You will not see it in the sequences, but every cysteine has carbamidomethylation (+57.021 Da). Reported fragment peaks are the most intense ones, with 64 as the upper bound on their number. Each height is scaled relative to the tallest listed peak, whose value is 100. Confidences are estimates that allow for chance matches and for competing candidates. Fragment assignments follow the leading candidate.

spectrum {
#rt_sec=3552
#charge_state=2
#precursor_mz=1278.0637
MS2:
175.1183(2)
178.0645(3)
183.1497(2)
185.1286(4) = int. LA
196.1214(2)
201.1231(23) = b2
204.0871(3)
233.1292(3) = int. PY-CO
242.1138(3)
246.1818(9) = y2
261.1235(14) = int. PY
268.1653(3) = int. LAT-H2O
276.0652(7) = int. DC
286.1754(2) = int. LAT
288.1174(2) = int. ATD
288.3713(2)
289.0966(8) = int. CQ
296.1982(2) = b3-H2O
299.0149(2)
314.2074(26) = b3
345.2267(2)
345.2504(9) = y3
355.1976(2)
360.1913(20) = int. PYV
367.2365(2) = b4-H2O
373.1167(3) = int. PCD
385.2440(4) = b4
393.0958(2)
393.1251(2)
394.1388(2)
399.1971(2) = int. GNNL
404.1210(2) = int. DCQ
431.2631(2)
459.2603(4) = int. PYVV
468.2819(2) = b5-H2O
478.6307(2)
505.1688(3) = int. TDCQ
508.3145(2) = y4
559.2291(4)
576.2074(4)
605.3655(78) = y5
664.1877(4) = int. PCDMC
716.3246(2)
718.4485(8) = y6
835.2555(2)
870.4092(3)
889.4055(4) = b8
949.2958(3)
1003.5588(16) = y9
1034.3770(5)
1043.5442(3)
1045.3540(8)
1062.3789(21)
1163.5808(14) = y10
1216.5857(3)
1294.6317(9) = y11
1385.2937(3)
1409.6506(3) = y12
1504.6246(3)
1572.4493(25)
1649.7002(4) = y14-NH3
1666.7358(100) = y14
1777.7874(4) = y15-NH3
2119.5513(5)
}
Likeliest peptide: SLLATDCQPCDMCGNNLPYVVK (prob. 90%)
PTMs: only the fixed ones; Molecular formula: C106H171N29O36S4; Bonds covered: 13 of 21; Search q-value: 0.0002; Observed mass: 2554.113 Da; Residues the ladder does not order: S1-L2, T5-Q8, P9-C10, G14-N16, V21-K22

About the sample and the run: The material is from Schistosoma mansoni. Sample details: material: esophageal fragment; time: adult, 45 days after mouse infection. The protease used was trypsin.